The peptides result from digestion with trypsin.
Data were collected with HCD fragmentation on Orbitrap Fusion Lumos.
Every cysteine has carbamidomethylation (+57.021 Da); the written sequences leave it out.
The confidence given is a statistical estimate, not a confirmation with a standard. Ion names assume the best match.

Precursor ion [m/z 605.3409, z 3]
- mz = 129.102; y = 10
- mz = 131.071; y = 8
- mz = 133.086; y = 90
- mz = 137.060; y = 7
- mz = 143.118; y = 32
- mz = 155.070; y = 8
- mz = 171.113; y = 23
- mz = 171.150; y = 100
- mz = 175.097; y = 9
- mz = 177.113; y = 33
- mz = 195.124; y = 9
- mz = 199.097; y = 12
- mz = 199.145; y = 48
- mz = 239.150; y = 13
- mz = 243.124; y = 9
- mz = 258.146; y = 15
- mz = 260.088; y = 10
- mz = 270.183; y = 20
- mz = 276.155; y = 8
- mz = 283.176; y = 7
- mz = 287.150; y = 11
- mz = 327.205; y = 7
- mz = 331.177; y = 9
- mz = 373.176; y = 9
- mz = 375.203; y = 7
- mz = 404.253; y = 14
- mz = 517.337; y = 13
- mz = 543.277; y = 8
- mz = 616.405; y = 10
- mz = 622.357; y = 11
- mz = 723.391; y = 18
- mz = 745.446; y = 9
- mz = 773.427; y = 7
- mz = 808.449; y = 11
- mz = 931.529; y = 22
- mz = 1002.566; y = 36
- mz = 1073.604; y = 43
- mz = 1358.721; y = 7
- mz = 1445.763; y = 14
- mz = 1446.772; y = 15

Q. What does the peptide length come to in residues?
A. It has 17 residues.

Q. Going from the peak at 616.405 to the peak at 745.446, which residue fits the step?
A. Between the peaks lies a gap of 129.041, matching glutamate (E), for which the residue mass is 129.043.

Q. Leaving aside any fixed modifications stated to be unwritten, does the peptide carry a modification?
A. No modification to report.

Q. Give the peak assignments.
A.
276.155 → y_2 +EK
404.253 → y_3 +K
517.337 → y_4 +L
616.405 → y_5 +V
745.446 → y_6 +E
931.529 → y_7 +W
1002.566 → y_8 +A
1073.604 → y_9 +A
622.357 → y_11++ +GL
1358.721 → y_12 +D
1445.763 → y_13 +S
723.391 → y_13++
808.449 → y_15++ +AV
199.145 → b_2 +VV
270.183 → b_3 +A
129.102 → y_1-H2O
258.146 → y_2-H2O
171.150 → a_2
143.118 → internal-VA-CO
171.113 → internal-VA
260.088 → internal-SDG
373.176 → internal-AVSD
1446.772 → y_13 iso1

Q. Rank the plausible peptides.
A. VVAVSDGLAAWEVLKEK - confident